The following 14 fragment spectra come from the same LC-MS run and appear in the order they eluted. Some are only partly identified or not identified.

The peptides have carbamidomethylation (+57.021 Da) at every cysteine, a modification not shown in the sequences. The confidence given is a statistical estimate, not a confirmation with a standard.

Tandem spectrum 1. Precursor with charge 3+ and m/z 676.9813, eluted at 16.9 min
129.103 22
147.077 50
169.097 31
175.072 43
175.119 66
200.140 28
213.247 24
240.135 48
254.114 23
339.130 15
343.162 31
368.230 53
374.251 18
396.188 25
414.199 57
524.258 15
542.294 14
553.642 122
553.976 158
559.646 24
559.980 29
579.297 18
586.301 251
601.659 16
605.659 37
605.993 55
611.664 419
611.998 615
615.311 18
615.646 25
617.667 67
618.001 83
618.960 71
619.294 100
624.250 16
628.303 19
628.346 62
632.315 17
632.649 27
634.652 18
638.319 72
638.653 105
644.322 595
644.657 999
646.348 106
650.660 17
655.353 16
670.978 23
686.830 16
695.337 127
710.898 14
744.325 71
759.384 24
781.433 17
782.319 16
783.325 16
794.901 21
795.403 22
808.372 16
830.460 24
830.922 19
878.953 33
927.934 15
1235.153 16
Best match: SSPAAKPGSTPS(+79.97)RPSS(+79.97)AKR
Chance of being right: 0.25
Not ruled out: SSPAAKPGSTPSRPS(+79.97)S(+79.97)AKR, 0.20; SSPAAKPGSTPS(+79.97)RPS(+79.97)SAKR, 0.20; SSPAAKPGS(+79.97)T(+79.97)PSRPSSAKR, 0.05; something else, 0.30
These differ only in where the modification sits.
Fragment matches for the leading candidate:
147.077	a2
175.072	b2
175.119	y1
240.135	int PAA
254.114	b3-H2O
343.162	b4
368.230	int PAAK
374.251	y3
396.188	b5-H2O
414.199	b5
524.258	y9-H3PO4^2
542.294	b6
618.960	y17^3
619.294	y17^3 M+1
644.322	precursor-H3PO4^3
644.657	precursor-H3PO4^3 M+1
670.978	precursor-H2O^3
695.337	y13-H3PO4^2
744.325	y13^2
759.384	y14-H3PO4^2
794.901	y15-H3PO4^2
795.403	y15-H3PO4^2 M+1
808.372	y14^2
878.953	y17-H3PO4^2
927.934	y17^2

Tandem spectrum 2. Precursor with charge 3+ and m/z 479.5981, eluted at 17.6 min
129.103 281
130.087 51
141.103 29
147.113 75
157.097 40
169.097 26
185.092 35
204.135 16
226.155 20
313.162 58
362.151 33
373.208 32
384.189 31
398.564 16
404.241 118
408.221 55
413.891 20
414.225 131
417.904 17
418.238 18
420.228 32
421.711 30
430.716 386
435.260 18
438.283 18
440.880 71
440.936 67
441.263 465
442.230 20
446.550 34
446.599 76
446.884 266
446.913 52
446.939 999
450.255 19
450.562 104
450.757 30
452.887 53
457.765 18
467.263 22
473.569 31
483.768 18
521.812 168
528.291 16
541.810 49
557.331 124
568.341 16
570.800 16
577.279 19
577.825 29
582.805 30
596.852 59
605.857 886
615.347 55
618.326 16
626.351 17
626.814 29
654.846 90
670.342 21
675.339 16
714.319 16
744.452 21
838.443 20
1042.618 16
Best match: KPAPPRPKPPS(+79.97)GK
Chance of being right: 0.99
Elemental formula: C62H106N19O18P
Monoisotopic mass: 1435.7701 Da
Organism: Homo sapiens
Order not fixed by the main ion series: P4-P7, K8-S11
Fragment matches:
129.103	y1-H2O
130.087	y1-NH3
141.103	int PA-CO
147.113	y1
169.097	int PA
204.135	y2
226.155	b2
446.939	precursor-H3PO4^3
467.263	y5-H3PO4
521.812	y10-H3PO4^2
557.331	y11-H3PO4^2
568.341	b11-H3PO4^2
570.800	y10^2
596.852	b12-H3PO4^2
605.857	y12-H3PO4^2
654.846	y12^2
744.452	b7
1042.618	y10-H3PO4

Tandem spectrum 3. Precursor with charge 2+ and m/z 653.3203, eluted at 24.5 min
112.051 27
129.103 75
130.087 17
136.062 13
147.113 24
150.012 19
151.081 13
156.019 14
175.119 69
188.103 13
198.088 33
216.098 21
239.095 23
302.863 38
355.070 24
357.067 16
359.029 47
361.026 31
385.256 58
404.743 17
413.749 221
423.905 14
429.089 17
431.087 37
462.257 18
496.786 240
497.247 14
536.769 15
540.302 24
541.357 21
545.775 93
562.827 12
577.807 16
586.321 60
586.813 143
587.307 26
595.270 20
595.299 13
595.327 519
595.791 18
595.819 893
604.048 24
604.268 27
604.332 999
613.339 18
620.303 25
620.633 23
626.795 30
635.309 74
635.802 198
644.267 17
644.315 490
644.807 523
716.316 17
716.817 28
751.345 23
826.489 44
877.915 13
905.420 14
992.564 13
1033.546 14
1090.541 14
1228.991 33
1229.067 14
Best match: QSPS(+79.97)PSTRPIR
Chance of being right: 0.99
Elemental formula: C51H89N18O20P
Monoisotopic mass: 1304.6238 Da
Organism: Homo sapiens
Order not fixed by the main ion series: Q1-S2, P5-T7, P9-I10
Fragment matches:
175.119	y1
188.103	a2
198.088	b2-H2O
216.098	b2
385.256	y3
404.743	y7-H2O^2
413.749	y7^2
496.786	y9-H3PO4^2
497.247	y8^2
536.769	y9-H2O^2
540.302	y10-H3PO4^2
541.357	y4
545.775	y9^2
604.332	precursor-H3PO4^2
644.315	precursor-H2O^2
644.807	precursor-NH3^2
826.489	y7
992.564	y9-H3PO4
1033.546	b10-H3PO4
1090.541	y9

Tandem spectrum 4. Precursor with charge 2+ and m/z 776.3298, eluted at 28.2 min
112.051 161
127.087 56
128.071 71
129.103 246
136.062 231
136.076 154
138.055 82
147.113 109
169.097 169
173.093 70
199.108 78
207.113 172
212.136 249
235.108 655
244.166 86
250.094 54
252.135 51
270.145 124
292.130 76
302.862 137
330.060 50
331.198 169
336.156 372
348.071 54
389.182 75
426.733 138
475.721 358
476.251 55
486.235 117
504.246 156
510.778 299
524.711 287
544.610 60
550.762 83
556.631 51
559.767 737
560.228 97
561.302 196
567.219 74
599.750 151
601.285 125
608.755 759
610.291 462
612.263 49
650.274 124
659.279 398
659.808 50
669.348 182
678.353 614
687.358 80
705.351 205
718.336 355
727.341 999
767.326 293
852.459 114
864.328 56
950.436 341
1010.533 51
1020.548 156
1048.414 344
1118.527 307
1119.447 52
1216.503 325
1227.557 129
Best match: YATPAPSAKS(+79.97)S(+79.97)PSK
Chance of being right: 0.90
Elemental formula: C61H100N16O27P2
Monoisotopic mass: 1550.6419 Da
Organism: Homo sapiens
Order not fixed by the main ion series: Y1-A2, P6-S7, A8-S11, P12-S13
Fragment matches:
129.103	y1-H2O
136.076	imm. Y
147.113	y1
169.097	int PA
173.093	int AT
199.108	int TP
207.113	a2
235.108	b2
252.135	int ATP-H2O
270.145	int ATP
331.198	y3
336.156	b3
475.721	y9-H3PO4^2
476.251	a5
486.235	b5-H2O
504.246	b5
524.711	y9^2
559.767	y11-H3PO4^2
560.228	y10^2
567.219	y5-H3PO4
599.750	y11-H2O^2
608.755	y11^2
610.291	y12-H3PO4^2
650.274	y12-H2O^2
659.279	y12^2
727.341	precursor-H3PO4^2
767.326	precursor-H2O^2
864.328	y7
950.436	y9-H3PO4
1048.414	y9
1118.527	y11-H3PO4
1119.447	y10
1216.503	y11

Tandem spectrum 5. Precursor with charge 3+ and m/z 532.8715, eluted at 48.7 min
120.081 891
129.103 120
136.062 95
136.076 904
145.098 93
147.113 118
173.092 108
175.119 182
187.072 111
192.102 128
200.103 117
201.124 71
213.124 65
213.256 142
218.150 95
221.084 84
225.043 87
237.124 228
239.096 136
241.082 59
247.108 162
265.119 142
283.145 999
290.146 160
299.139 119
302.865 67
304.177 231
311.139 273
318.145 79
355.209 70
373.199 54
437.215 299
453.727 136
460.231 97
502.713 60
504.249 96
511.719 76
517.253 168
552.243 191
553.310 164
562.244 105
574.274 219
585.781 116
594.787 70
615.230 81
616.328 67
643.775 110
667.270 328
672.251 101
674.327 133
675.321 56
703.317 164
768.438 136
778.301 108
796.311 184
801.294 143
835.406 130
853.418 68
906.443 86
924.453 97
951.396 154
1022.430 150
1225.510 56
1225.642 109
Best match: RFS(+79.97)SGGEEDDFDR
Chance of being right: 0.75
Not ruled out: RFSS(+79.97)GGEEDDFDR, 0.20
These differ only in where the modification sits.
Organism: Homo sapiens
Fragment matches for the leading candidate:
120.081	imm. F
175.119	y1
290.146	y2
304.177	b2
373.199	b3-H3PO4
437.215	y3
460.231	b4-H3PO4
517.253	b5-H3PO4
552.243	y4
574.274	b6-H3PO4
615.230	b5
667.270	y5
672.251	b6
703.317	b7-H3PO4
778.301	y6-H2O
796.311	y6
801.294	b7

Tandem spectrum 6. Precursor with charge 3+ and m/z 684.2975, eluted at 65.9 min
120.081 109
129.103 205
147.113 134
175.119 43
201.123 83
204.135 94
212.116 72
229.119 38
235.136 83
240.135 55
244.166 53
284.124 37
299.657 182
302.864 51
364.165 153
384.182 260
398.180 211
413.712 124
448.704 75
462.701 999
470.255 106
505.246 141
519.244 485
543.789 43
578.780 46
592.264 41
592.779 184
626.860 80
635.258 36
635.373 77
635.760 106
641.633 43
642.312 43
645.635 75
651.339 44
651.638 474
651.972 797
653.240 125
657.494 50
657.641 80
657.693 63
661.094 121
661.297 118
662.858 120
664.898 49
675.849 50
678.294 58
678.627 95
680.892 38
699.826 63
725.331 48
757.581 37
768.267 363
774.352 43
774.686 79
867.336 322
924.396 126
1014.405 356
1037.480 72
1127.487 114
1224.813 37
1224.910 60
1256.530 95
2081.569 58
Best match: RRSS(+79.97)EVEIFVDCECGK
Chance of being right: 0.60
Not ruled out: RRS(+79.97)SEVEIFVDCECGK, 0.35
These differ only in where the modification sits.
Organism: Homo sapiens
Fragment matches for the leading candidate:
120.081	imm. F
129.103	y1-H2O
147.113	y1
201.123	int EV-CO
204.135	y2
229.119	int EV
235.136	b4-H3PO4^2
284.124	b4^2
299.657	b5-H3PO4^2
364.165	y3
398.180	b6^2
413.712	b7-H3PO4^2
462.701	b7^2
470.255	b8-H3PO4^2
519.244	b8^2
543.789	b9-H3PO4^2
592.779	b9^2
642.312	b10^2
651.638	precursor-H3PO4^3
651.972	precursor-H3PO4^3 M+1
653.240	y5
678.627	precursor-NH3^3
699.826	b11^2
768.267	y6
867.336	y7
924.396	b7
1014.405	y8
1037.480	b8
1127.487	y9
1256.530	y10

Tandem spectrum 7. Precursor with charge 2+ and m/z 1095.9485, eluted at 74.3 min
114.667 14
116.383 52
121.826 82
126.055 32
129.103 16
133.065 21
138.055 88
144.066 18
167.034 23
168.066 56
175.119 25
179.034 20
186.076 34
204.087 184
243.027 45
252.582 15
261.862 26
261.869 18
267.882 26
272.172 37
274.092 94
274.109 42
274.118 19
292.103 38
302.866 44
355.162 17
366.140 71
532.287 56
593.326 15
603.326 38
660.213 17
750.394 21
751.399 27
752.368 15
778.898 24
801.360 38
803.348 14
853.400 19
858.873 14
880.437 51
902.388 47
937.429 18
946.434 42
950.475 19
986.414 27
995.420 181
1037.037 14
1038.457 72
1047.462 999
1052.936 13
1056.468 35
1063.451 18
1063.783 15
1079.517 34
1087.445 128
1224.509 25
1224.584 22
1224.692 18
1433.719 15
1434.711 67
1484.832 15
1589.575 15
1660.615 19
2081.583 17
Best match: S(+79.97)DGESDSPEKEAEFAPYPR
Chance of being right: 0.60
Not ruled out: SDGESDS(+79.97)PEKEAEFAPYPR, 0.20; SDGES(+79.97)DSPEKEAEFAPYPR, 0.05
These differ only in where the modification sits.
Organism: Homo sapiens
Fragment matches for the leading candidate:
175.119	y1
272.172	y2
532.287	y4
603.326	y5
660.213	b7-H3PO4
750.394	y6
752.368	y13-NH3^2
950.475	y8
1079.517	y9
1433.719	y12

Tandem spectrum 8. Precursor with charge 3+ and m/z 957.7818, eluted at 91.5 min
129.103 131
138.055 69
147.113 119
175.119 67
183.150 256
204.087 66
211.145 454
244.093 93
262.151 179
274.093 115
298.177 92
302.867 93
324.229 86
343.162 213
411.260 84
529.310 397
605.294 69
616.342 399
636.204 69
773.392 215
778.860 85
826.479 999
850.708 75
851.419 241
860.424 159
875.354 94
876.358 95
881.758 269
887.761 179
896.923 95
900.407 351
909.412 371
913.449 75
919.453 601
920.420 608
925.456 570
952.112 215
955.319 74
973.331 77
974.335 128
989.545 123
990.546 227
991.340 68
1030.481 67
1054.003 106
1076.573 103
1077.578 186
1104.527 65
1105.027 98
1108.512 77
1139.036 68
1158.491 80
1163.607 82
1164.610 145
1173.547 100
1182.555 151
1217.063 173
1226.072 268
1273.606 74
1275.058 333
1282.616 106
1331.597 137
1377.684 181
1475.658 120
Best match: LPISSSTSNLHVDREQDVIT(+79.97)CYEK
Chance of being right: 0.35
Not ruled out: LPISSSTSNLHVDREQDVITCY(+79.97)EK, 0.20; LPISS(+79.97)STSNLHVDREQDVITCYEK, 0.10; LPISSS(+79.97)TSNLHVDREQDVITCYEK, 0.10; something else, 0.25
These differ only in where the modification sits.
Fragment matches for the leading candidate:
129.103	y1-H2O
147.113	y1
183.150	a2
211.145	b2
324.229	b3
411.260	b4
952.112	precursor-NH3^3
1217.063	b21^2

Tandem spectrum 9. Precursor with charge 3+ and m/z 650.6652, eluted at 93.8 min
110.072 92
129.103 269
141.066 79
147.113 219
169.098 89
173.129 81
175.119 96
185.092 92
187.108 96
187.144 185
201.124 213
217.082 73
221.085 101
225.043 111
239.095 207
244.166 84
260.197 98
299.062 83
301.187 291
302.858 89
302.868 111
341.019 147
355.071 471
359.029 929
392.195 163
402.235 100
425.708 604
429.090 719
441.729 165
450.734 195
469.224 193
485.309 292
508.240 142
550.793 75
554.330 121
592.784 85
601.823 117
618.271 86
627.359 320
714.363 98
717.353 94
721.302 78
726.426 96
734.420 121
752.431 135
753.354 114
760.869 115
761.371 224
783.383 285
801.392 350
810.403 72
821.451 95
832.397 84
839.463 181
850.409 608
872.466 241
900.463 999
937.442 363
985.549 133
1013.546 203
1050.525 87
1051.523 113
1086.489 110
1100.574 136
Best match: MERPSISVISPTS(+79.97)PGALK
Chance of being right: 0.98
Elemental formula: C81H141N22O29PS
Monoisotopic mass: 1948.9693 Da
Organism: Homo sapiens
Order not fixed by the main ion series: M1-I6, T12-S13, P14-A16
Fragment matches:
129.103	y1-H2O
147.113	y1
169.098	int SV-H2O
173.129	int SI-CO
185.092	int PS
187.108	int SV
201.124	int SI
260.197	y2
392.195	b7-H2O^2
425.708	y8^2
441.729	b8-H2O^2
450.734	b8^2
469.224	y9^2
485.309	y5
550.793	b10^2
554.330	y6-H3PO4
714.363	b6
752.431	y8-H3PO4
753.354	y7
783.383	b7-H2O
801.392	b7
832.397	y8-H2O
839.463	y9-H3PO4
850.409	y8
872.466	a8
900.463	b8
937.442	y9
985.549	a9
1013.546	b9
1050.525	y10
1051.523	y10 M+1
1100.574	b10

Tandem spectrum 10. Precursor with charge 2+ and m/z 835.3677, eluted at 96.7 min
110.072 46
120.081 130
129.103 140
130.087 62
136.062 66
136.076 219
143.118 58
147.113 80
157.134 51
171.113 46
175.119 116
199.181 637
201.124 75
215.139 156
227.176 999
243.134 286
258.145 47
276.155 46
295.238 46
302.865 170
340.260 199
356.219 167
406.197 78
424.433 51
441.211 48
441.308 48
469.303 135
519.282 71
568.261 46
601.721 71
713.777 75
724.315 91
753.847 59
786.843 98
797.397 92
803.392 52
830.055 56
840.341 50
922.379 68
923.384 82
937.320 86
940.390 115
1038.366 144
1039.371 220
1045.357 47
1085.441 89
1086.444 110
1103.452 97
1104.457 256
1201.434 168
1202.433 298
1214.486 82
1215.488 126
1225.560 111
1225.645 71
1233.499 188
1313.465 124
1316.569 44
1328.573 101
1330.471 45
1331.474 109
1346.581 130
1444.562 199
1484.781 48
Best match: LLLEYTDSS(+79.97)YEEK
Chance of being right: 0.50
Not ruled out: LLLEYTDS(+79.97)SYEEK, 0.45
These differ only in where the modification sits.
Fragment matches for the leading candidate:
129.103	y1-H2O
130.087	y1-NH3
136.076	imm. Y
147.113	y1
199.181	a2
215.139	int LE-CO
227.176	b2
243.134	int LE
258.145	y2-H2O
276.155	y2
340.260	b3
356.219	int LLE
406.197	int LEY
441.308	a4
469.303	b4
519.282	int LLEY
568.261	y4
724.315	y6-H3PO4
937.320	y7
940.390	y8-H3PO4
1038.366	y8
1103.452	y9-H3PO4
1201.434	y9
1330.471	y10

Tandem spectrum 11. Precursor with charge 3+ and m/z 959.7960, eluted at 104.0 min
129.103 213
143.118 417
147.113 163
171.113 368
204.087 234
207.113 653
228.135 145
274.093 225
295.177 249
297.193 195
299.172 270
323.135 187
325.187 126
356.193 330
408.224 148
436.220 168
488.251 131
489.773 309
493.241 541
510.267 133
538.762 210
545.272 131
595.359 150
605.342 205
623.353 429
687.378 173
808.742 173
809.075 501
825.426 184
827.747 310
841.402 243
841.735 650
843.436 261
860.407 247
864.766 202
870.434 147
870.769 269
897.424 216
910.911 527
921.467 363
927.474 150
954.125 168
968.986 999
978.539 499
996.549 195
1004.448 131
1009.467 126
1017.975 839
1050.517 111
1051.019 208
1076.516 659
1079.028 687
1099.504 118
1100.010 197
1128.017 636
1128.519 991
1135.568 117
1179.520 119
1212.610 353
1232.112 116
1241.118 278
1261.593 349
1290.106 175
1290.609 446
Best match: GLQGPGLGYPTSSTEDLQPGHSSAS(+79.97)LIK
Chance of being right: 0.35
Not ruled out: GLQGPGLGYPTSSTEDLQPGHSS(+79.97)ASLIK, 0.35; GLQGPGLGYPTSSTEDLQPGHS(+79.97)SASLIK, 0.20
These differ only in where the modification sits.
Organism: Homo sapiens
Fragment matches for the leading candidate:
129.103	y1-H2O
143.118	a2
147.113	y1
171.113	b2
228.135	int GLG
299.172	b3
325.187	int GPGL
356.193	b4
436.220	b5-NH3
488.251	int PGLGY
489.773	y10-H3PO4^2
493.241	b6-NH3
510.267	b6
538.762	y10^2
595.359	a7
605.342	b7-H2O
623.353	b7
825.426	b9-H2O
843.436	b9
860.407	y25^3
954.125	precursor-NH3^3
968.986	y19-H3PO4^2
978.539	y10-H3PO4
1009.467	y19-NH3^2
1017.975	y19^2
1050.517	y20-H3PO4^2
1051.019	y20-H3PO4^2 M+1
1076.516	y10
1079.028	y21-H3PO4^2
1099.504	y20^2
1100.010	y20^2 M+1
1128.017	y21^2
1128.519	y21^2 M+1
1135.568	y22-H3PO4^2
1212.610	y24-H3PO4^2
1241.118	y25-H3PO4^2
1261.593	y24^2
1290.106	y25^2
1290.609	y25^2 M+1

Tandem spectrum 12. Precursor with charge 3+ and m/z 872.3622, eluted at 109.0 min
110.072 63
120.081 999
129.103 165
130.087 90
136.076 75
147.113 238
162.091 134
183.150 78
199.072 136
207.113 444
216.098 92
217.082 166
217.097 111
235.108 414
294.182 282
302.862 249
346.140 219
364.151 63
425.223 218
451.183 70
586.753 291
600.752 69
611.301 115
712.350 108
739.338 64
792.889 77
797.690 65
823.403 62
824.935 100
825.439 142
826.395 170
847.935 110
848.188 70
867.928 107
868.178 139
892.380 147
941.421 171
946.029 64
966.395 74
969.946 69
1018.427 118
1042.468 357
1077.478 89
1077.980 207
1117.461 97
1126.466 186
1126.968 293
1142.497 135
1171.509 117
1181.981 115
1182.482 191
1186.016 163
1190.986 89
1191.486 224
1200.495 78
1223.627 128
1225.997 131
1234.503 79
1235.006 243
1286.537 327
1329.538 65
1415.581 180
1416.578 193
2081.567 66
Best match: FSESESRS(+79.97)PLEDETDNTWMFK
Chance of being right: 0.80
Not ruled out: FSESES(+79.97)RSPLEDETDNTWMFK, 0.15
These differ only in where the modification sits.
Organism: Homo sapiens
Fragment matches for the leading candidate:
120.081	imm. F
129.103	y1-H2O
130.087	y1-NH3
147.113	y1
199.072	int SE-H2O
207.113	a2
216.098	int NT
217.082	int SE
217.097	b2-H2O
235.108	b2
294.182	y2
346.140	b3-H2O
364.151	b3
425.223	y3
451.183	b4
600.752	b10^2
611.301	y4
712.350	y5
826.395	y6
892.380	b8-H3PO4
941.421	y7
966.395	y15-NH3^2
1018.427	y16^2
1042.468	y8
1077.478	y18-H3PO4^2
1077.980	y18-H3PO4^2 M+1
1117.461	y18-H2O^2
1126.466	y18^2
1126.968	y18^2 M+1
1171.509	y9
1181.981	y19-H2O^2
1182.482	b10-H2O
1190.986	y19^2
1191.486	y19^2 M+1
1200.495	b10
1234.503	y20^2
1286.537	y10
1329.538	b11
1415.581	y11
1416.578	y11 M+1

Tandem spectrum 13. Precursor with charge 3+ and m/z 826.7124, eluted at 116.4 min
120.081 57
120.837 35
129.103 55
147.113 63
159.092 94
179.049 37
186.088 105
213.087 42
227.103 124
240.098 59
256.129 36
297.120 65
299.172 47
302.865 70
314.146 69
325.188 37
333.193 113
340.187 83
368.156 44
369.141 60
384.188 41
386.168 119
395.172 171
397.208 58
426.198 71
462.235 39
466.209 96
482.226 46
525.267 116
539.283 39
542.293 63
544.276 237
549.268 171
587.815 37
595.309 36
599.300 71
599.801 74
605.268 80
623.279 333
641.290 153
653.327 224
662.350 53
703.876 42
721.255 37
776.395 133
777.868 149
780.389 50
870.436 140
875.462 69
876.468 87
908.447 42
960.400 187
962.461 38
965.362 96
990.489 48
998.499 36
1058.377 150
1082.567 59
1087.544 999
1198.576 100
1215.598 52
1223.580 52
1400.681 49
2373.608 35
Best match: QSST(+79.97)PSAPELGQQPDVNISEWK
Chance of being right: 0.45
Not ruled out: QSS(+79.97)TPSAPELGQQPDVNISEWK, 0.25; QSSTPS(+79.97)APELGQQPDVNISEWK, 0.15; QS(+79.97)STPSAPELGQQPDVNISEWK, 0.15
These differ only in where the modification sits.
Organism: Homo sapiens
Fragment matches for the leading candidate:
129.103	y1-H2O
147.113	y1
159.092	imm. W
186.088	int GQ
213.087	int PD
227.103	int PE
256.129	int PSA
299.172	int LGQ
314.146	int GQQ
333.193	y2
340.187	int PEL
386.168	b4-H3PO4
397.208	int PELG
426.198	int PDVN
462.235	y3
482.226	int PSAPE
525.267	int PELGQ
539.283	int PDVNI
544.276	y9^2
549.268	y4
595.309	int PSAPEL
599.300	y10-H2O^2
599.801	y10-H2O^2 M+1
641.290	b7-H3PO4
653.327	int PELGQQ
662.350	y5
721.255	b7-H2O
776.395	y6
870.436	y15^2
875.462	y7
965.362	b9
990.489	y8
1087.544	y9
1198.576	y10-NH3
1215.598	y10
1400.681	y12

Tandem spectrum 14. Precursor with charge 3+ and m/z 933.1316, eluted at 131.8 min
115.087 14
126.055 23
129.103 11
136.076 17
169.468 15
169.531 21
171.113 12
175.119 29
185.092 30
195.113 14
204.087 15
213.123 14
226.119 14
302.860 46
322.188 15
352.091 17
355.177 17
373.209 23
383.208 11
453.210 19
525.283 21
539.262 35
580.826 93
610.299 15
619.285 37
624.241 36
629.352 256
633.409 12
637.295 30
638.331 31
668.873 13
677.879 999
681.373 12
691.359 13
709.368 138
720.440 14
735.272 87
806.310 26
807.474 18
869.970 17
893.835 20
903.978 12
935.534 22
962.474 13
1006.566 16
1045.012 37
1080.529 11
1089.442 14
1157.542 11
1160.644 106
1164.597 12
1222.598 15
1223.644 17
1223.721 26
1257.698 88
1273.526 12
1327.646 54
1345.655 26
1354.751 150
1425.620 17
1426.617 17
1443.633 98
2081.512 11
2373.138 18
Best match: VAPSPWAPSS(+79.97)PTGQPPPGAQSSVVIFR
Chance of being right: 0.90
Not ruled out: VAPSPWAPSSPT(+79.97)GQPPPGAQSSVVIFR, 0.05
These differ only in where the modification sits.
Elemental formula: C124H190N33O39P
Monoisotopic mass: 2796.3636 Da
Organism: Homo sapiens
Order not fixed by the main ion series: V1-A2, P3-W6, P8-Q14, P17-G18, V23-I25
Fragment matches for the leading candidate:
171.113	b2
175.119	y1
185.092	int PS
195.113	int PP
226.119	int QP
322.188	y2
352.091	int PSS(+79.97)
355.177	int PWA
373.209	int SSVV
539.262	int PSPWA
580.826	y11^2
629.352	y12^2
633.409	y5
638.331	b6
668.873	y13-H2O^2
677.879	y13^2
681.373	a7
691.359	b7-H2O
709.368	b7
720.440	y6
807.474	y7
903.978	y18-H3PO4^2
935.534	y8
962.474	b10-H3PO4
1006.566	y9
1045.012	y20^2
1080.529	y21^2
1160.644	y11
1257.698	y12
1345.655	b14-H3PO4
1354.751	y13
1425.620	b14-H2O
1426.617	b14-NH3
1443.633	b14

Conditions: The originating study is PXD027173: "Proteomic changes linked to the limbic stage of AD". The sample was prepared from Homo sapiens. Proteins were proteolysed with trypsin. Acquisition: HCD on Q Exactive HF.